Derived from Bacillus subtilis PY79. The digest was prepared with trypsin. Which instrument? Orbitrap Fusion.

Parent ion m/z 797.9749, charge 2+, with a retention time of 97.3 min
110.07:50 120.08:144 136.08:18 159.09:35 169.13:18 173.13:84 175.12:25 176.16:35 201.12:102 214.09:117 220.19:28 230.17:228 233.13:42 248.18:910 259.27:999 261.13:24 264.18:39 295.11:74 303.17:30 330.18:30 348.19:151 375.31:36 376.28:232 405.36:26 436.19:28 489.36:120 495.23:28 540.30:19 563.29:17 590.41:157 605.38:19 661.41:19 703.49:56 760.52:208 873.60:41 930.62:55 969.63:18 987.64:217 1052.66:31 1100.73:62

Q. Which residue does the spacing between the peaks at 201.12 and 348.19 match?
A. Gap of 147.07 observed, consistent with residue mass 147.07 for phenylalanine (F).

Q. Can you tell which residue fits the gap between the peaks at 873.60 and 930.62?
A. For a gap of 57.02, the match is glycine (G), with residue mass 57.02.

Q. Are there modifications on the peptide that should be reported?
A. Yes. Reportable: oxidation on M4 and a TMT 6/10/11-plex tag on K13.

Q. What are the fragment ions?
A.
  120.08 imm. F
  173.13 a2
  201.12 b2
  230.17 cleaved tag
  330.18 b3-H2O
  348.19 b3
  376.28 y1
  489.36 y2
  495.23 b4
  590.41 y3
  703.49 y4
  760.52 y5
  873.60 y6
  930.62 y7
  969.63 y8-H2O
  987.64 y8
  1100.73 y9

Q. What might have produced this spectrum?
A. SLFM[+15.9949]IGGLGLTLK[+229.1629]
Assignment confidence: 99%

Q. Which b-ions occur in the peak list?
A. b2, b3 and b4.

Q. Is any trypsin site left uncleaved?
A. The peptide contains none.

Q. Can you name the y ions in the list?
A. y1, y2, y3, y4, y5, y6, y7, y8 and y9.

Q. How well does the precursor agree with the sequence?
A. The theoretical value, m/z 797.9756, yields a relative error of -0.9 ppm.